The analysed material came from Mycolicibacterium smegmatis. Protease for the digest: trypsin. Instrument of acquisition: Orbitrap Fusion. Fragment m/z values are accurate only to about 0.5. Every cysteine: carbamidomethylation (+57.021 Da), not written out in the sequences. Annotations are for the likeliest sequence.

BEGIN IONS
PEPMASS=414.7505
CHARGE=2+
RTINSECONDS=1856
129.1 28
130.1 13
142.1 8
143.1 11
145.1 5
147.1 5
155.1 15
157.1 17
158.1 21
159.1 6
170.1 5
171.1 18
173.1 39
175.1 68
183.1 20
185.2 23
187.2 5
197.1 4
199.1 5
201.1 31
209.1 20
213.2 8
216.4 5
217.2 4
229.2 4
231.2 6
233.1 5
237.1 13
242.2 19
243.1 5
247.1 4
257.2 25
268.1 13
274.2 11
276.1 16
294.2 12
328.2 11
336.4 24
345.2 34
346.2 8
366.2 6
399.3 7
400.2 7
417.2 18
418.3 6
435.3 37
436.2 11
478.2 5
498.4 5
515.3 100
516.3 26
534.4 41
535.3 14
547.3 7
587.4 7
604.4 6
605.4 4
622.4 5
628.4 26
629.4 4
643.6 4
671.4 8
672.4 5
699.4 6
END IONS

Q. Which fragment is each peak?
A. 175.1 is y1 +R, 274.2 is y2 +V, 345.2 is y3 +A, 515.3 is y5 +VA, 628.4 is y6 +I, 699.4 is y7 +A, 201.1 is b2 +EA, 157.1 is y1-H2O, 158.1 is y1-NH3, 257.2 is y2-NH3, 328.2 is y3-NH3, 399.3 is y4-NH3, 183.1 is b2-H2O, 173.1 is a2, 516.3 is y5 iso1, 629.4 is y6 iso1

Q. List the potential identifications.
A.
1. EAIVAAVR | very strong, 99%

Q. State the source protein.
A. TetR-family transcriptional regulator (MSMEI_0981, I7FZQ1), residues 37 to 44 (not unique: other genes encoding it, 1).